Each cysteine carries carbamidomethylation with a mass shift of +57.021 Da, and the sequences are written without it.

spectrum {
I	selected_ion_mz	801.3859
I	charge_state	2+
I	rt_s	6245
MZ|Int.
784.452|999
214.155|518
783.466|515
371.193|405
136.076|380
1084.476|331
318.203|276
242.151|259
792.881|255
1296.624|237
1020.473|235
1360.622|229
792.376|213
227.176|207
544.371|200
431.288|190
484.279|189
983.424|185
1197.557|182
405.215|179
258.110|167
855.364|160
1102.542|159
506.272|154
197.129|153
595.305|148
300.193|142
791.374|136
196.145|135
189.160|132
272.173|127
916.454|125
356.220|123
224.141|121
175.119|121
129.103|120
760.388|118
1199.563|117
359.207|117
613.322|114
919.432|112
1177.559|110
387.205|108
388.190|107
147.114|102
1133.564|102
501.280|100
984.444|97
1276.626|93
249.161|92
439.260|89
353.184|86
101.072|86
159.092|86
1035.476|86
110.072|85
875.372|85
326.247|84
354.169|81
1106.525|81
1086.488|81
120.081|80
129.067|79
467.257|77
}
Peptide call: QIYLTQSM(ox)DFSPR
Est. probability: 99%
Molecular formula: C70H108N18O23S; Mass error: +1.1 ppm; Share of listed intensity explained: 44%; Cleavages seen: 9 of 12; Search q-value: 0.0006; Taxon: Gallus gallus
Ion assignments:
214.155 a(2)
136.076 immonium Y
1084.476 y(9)
242.151 b(2)
792.881 p-NH3(2+)
1296.624 y(11)-CH4SO
1020.473 y(9)-CH4SO
1360.622 y(11)
792.376 p-H2O(2+)
983.424 y(8)
1197.557 y(10)
405.215 b(3)
855.364 y(7)
506.272 y(4)
791.374 y(7)-CH4SO
272.173 y(2)
224.141 b(2)-H2O
175.119 y(1)
359.207 y(3)
919.432 y(8)-CH4SO
387.205 b(3)-H2O
388.190 b(3)-NH3
1133.564 y(10)-CH4SO
501.280 b(4)-NH3
101.072 a(1)
120.081 immonium F

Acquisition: Peptides were produced with trypsin as the protease. Instrument = Q Exactive; fragmentation = HCD.